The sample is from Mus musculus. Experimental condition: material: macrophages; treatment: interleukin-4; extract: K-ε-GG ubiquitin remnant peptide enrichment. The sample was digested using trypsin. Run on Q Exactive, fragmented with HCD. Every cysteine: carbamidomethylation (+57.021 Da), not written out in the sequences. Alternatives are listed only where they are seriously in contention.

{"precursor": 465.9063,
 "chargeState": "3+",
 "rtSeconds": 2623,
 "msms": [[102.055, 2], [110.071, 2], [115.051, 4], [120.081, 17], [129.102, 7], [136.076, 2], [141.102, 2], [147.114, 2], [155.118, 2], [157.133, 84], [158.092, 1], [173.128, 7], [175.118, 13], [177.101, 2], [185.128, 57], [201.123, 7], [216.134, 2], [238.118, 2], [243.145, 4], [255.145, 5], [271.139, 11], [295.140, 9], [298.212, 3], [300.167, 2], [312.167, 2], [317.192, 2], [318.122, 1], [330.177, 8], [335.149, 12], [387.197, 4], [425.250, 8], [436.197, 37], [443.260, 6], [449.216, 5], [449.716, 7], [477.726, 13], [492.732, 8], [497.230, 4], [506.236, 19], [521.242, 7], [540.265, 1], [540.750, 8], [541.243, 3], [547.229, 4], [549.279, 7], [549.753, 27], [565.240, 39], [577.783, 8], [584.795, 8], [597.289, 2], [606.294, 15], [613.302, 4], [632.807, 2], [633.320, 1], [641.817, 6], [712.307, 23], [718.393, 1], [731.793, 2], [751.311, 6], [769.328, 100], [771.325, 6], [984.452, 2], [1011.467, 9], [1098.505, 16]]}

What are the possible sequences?
LALSK(+114.04)GFETCR
Probability correct: 99%

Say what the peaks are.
{"175.12": "y1", "335.15": "y2", "436.20": "y3", "565.24": "y4", "712.31": "y5", "769.33": "y6", "1011.47": "y7", "506.24": "y7(2+)", "1098.51": "y8", "549.75": "y8(2+)", "606.29": "y9(2+)", "641.82": "y10(2+)", "185.13": "b2", "298.21": "b3", "158.09": "y1-17", "318.12": "y2-17", "547.23": "y4-18", "751.31": "y6-18", "497.23": "y7-18(2+)", "540.75": "y8-18(2+)", "541.24": "y8-17(2+)", "597.29": "y9-18(2+)", "632.81": "y10-18(2+)", "157.13": "a2", "173.13": "internal LS-28", "201.12": "internal LS", "300.17": "internal K(+114.04)G", "312.17": "internal SK(+114.04)-18", "330.18": "internal SK(+114.04)", "387.20": "internal SK(+114.04)G", "425.25": "internal LSK(+114.04)-18", "443.26": "internal LSK(+114.04)", "102.06": "imm. E", "120.08": "imm. F"}

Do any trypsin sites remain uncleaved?
No.

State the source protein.
CD44 antigen (Cd44, P15379), residues 70 to 80.

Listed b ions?
b2 and b3.